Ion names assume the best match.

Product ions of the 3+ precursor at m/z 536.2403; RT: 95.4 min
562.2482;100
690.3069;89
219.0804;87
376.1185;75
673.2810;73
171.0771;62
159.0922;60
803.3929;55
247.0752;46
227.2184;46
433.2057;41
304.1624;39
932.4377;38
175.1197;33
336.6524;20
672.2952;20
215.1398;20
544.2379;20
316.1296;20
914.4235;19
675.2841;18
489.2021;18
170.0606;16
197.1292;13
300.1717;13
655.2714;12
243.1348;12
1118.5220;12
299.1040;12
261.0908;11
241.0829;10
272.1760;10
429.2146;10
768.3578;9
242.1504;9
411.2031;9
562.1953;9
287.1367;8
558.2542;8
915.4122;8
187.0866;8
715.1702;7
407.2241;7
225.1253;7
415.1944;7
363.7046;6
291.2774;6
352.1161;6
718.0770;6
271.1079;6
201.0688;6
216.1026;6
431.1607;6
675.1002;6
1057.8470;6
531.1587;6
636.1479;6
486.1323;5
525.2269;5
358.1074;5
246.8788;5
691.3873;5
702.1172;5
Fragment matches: 175.1197: y1 | 304.1624: y2 | 433.2057: y3 | 562.2482: y4 | 690.3069: y5 | 803.3929: y6 | 932.4377: y7 | 1118.5220: y8 | 411.2031: y9^3 | 247.0752: b2 | 376.1185: b3 | 489.2021: b4 | 675.2841: b5 | 287.1367: y2-NH3 | 415.1944: y3-H2O | 544.2379: y4-H2O | 672.2952: y5-H2O | 673.2810: y5-NH3 | 336.6524: y5-H2O^2 | 914.4235: y7-H2O | 915.4122: y7-NH3 | 358.1074: b3-H2O | 219.0804: a2 | 215.1398: internal-EL-CO | 225.1253: internal-EL-H2O | 242.1504: internal-LQ | 243.1348: internal-EL | 261.0908: internal-ME | 272.1760: internal-LW-CO | 300.1717: internal-LW | 316.1296: internal-WE | 429.2146: internal-ELW | 558.2542: internal-ELWE | 159.0922: Imm-W
Potential peptides:
* DMELWELQEEER 0.99
Calculated mass: 1605.6981 Da | Error: +0.6 ppm | Share of listed intensity explained: 77% | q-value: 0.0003 | Precursor neutral mass: 1605.699 Da | Order not shown by the fragments: D1-M2

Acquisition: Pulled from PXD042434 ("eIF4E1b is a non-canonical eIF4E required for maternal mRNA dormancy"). Species: Danio rerio. The proteins had been digested by trypsin. The spectra were recorded with HCD fragmentation.